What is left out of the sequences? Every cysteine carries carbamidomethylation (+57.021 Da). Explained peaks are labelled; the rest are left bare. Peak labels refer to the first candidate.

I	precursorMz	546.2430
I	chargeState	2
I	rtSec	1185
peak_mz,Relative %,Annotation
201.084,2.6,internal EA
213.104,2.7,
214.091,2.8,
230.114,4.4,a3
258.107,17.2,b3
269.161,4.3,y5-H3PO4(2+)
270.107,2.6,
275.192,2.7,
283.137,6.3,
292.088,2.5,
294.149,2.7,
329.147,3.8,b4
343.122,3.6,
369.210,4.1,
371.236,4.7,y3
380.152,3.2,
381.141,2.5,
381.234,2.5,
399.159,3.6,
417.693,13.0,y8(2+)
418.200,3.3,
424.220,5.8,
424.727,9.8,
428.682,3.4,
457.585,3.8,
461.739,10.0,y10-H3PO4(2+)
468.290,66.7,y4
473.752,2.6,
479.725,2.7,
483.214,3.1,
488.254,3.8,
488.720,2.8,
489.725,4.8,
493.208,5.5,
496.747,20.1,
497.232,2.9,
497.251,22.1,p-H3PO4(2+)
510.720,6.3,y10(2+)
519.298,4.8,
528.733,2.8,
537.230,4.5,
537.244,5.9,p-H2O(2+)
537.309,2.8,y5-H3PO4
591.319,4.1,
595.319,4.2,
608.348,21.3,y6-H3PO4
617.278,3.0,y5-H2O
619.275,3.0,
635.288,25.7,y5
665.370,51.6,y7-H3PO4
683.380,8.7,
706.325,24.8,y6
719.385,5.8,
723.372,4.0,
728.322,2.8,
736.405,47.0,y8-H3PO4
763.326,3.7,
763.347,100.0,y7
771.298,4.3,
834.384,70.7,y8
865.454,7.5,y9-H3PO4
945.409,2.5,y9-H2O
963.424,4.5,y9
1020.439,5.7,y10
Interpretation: AGEAGAS[+79.9663]PPVR 99%
Mods: phosphorylation on S7 | Elemental formula: C42H71N14O18P | Calculated mass: 1090.4808 Da | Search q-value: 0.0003 | Protein match: Beta-2-syntrophin (SNTB2, Q13425) | Residues whose order the peaks leave open: P9-R11

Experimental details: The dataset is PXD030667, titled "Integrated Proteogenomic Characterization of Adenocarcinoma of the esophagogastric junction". Sample: Homo sapiens. The enzyme used for digestion was trypsin. Note that the instrument was autoflex.